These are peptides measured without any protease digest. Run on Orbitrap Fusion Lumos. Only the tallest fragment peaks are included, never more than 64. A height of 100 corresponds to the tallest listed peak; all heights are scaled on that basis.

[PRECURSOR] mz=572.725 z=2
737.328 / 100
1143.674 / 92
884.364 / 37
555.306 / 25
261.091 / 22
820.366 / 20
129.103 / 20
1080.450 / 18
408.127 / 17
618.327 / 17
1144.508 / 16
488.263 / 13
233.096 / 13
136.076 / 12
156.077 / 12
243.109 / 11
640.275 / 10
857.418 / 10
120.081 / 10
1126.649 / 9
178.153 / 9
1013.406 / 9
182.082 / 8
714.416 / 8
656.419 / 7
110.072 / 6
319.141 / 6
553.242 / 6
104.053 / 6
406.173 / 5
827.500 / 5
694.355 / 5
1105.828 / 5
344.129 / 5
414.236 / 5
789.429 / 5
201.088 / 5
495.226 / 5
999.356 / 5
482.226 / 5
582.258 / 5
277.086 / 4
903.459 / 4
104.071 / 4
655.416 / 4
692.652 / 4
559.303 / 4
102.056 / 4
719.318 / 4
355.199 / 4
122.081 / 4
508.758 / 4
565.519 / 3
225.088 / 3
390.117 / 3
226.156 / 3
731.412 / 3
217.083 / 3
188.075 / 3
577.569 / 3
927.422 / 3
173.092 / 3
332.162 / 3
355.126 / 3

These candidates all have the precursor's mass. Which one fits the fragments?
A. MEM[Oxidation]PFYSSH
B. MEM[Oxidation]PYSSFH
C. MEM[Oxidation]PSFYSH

Pick C, MEM[Oxidation]PSFYSH. Matches (b and y ions) = 8 for A, 7 for B and 10 for C.

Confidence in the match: confident
Ions assigned:
102.056: imm E
104.053: imm M
110.072: imm H
120.081: imm F
136.076: imm Y
156.077: y1
233.096: a2
243.109: y2
261.091: b2
277.086: EM[Oxidation] internal
332.162: PSF internal
344.129: b3-CH4SO
390.117: b3-H2O
406.173: y3
408.127: b3
495.226: PSFY internal
553.242: y4
582.258: PSFYS internal
640.275: y5
719.318: y6-H2O
737.328: y6
820.366: y7-CH4SO
884.364: y7
1013.406: y8